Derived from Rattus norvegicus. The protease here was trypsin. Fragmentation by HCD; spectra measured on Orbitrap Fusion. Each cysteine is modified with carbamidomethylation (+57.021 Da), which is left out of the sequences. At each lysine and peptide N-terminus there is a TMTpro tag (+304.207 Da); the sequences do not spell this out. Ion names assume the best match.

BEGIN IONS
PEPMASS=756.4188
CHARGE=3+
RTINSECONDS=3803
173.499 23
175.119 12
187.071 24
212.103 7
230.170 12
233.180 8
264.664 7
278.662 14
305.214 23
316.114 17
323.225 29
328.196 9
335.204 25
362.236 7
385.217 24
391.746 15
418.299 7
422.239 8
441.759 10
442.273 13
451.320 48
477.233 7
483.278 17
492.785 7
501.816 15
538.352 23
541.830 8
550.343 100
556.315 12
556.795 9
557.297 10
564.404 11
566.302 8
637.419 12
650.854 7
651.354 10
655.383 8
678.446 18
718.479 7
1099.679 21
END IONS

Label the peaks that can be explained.
- 451.320: y1 +K
- 538.352: y2 +S
- 637.419: y3 +V
- 362.236: b1 +G
- 556.315: b3 +GH
- 278.662: b3^2
- 655.383: b4 +V
- 328.196: b4^2
- 385.217: b5^2 +N
- 441.759: b6^2 +L
- 650.854: b10^2
- 483.278: b7-18^2
- 556.795: b8-18^2
- 305.214: whole tag
- 557.297: b8-18^2 isotope
- 651.354: b10^2 isotope

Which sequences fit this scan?
GGHVNLTM[Oxidation]LGAMQVSK
Chance of being right: 90%
Also possible: GGHVNLTMLGAM[Oxidation]QVSK, probability 10%

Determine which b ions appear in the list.
b1, b3, b4, b5, b6 and b10.